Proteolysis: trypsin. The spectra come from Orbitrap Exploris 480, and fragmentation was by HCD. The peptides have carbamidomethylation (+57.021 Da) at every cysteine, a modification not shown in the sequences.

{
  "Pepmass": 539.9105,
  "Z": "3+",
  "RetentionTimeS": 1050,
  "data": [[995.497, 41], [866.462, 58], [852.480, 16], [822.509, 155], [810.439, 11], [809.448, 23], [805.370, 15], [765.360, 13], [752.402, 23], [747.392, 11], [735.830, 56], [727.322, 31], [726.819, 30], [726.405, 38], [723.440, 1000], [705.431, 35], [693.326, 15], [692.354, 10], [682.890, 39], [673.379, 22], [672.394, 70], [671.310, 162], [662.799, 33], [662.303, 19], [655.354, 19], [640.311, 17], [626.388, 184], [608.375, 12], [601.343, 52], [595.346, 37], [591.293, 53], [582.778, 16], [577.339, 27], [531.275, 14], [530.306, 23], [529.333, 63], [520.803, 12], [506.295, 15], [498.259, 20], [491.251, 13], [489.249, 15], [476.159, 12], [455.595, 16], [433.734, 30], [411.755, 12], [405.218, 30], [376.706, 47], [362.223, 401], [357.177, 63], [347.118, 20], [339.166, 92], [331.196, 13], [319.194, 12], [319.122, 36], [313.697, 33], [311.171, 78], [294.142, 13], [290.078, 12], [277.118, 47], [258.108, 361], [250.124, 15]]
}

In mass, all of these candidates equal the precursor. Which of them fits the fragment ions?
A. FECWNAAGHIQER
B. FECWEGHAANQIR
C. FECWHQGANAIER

It is B, FECWEGHAANQIR. Ion matches (b and y): 6 for A, 12 for B and 6 for C.

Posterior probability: 99%
Peak annotations: 671.31 [y11^2+], 866.46 [y8], 735.83 [y12^2+], 591.29 [y10^2+], 601.34 [y5], 277.12 [b2], 995.50 [y9], 662.80 [y11-17^2+], 727.32 [y12-17^2+], 726.82 [y12-18^2+], 405.22 [y7^2+], 433.73 [y8^2+], 530.31 [y4], 809.45 [y7], 498.26 [y9^2+], 655.35 [y6-17], 662.30 [y11-18^2+], 582.78 [y10-17^2+], 489.25 [y9-18^2+]
Likely also present: EQVPPPLTAK (2+), giving 258.11 [b2], 357.18 [b3], 529.33 [y5], 626.39 [y6], 723.44 [y7], 822.51 [y8]